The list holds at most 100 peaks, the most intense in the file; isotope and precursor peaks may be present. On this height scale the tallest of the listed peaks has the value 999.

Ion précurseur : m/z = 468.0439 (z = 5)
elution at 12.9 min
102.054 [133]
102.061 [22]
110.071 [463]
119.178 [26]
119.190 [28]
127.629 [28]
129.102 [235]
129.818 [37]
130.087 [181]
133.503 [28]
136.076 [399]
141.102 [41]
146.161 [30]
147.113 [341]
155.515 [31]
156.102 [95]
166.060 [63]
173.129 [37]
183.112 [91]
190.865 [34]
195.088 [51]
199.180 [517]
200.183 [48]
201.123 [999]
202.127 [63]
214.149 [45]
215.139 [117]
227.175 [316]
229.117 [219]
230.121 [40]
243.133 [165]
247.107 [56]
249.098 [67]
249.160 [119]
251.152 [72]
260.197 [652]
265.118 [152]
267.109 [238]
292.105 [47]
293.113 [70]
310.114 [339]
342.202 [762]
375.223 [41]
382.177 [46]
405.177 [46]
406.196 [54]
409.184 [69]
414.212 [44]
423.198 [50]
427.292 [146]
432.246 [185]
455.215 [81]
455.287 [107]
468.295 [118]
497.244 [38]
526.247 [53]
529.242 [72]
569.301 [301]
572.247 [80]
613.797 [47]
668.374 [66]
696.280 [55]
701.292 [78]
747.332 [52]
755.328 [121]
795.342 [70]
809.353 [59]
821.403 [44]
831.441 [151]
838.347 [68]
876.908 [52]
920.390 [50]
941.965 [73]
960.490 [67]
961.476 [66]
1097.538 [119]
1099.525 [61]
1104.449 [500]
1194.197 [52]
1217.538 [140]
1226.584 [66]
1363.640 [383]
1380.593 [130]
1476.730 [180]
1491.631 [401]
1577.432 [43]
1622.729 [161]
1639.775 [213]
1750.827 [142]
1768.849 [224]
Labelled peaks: 102.054 -> E immonium | 110.071 -> H immonium | 129.102 -> y(1)-18 | 130.087 -> y(1)-17 | 136.076 -> Y immonium | 147.113 -> y(1) | 195.088 -> int(HG) | 199.180 -> a(2) | 200.183 -> a(2) M+1 | 201.123 -> int(LD-28) | 202.127 -> int(LD-28) M+1 | 215.139 -> int(LE-28) | 227.175 -> b(2) | 229.117 -> int(LD) | 230.121 -> int(LD) M+1 | 243.133 -> int(LE) | 249.098 -> int(HE-18) | 251.152 -> int(IH) | 260.197 -> y(2) | 265.118 -> int(EY-28) | 267.109 -> int(HE) | 293.113 -> int(EY) | 310.114 -> int(HGD) | 342.202 -> b(3) | 375.223 -> y(3) | 406.196 -> int(LEY) | 409.184 -> int(VHGD) | 414.212 -> int(YIH) | 423.198 -> int(HGDI) | 427.292 -> a(4) | 432.246 -> y(4) | 455.215 -> y(11)^3 | 455.287 -> b(4) | 529.242 -> int(HEYV) | 569.301 -> y(5) | 613.797 -> y(10)^2 | 668.374 -> y(6) | 831.441 -> y(7) | 960.490 -> y(8) | 1097.538 -> y(9) | 1226.584 -> y(10) | 1363.640 -> y(11) | 1476.730 -> y(12) | 1639.775 -> y(13) | 1750.827 -> y(14)-18 | 1768.849 -> y(14)
What it could be:
1) ILDILEYIHEHEYVHGDIK (prob. 99%)
PTMs: none; Molecular formula: C108H162N26O32; Precursor error: -0.7 ppm; Explained intensity: 73%; Neutral mass: 2335.183 Da; Order not shown by the fragments: none

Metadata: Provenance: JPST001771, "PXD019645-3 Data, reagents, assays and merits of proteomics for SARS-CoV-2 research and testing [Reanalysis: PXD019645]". Sample details: material: cells. Proteins were proteolysed with trypsin. The spectra were recorded on Orbitrap Fusion Lumos.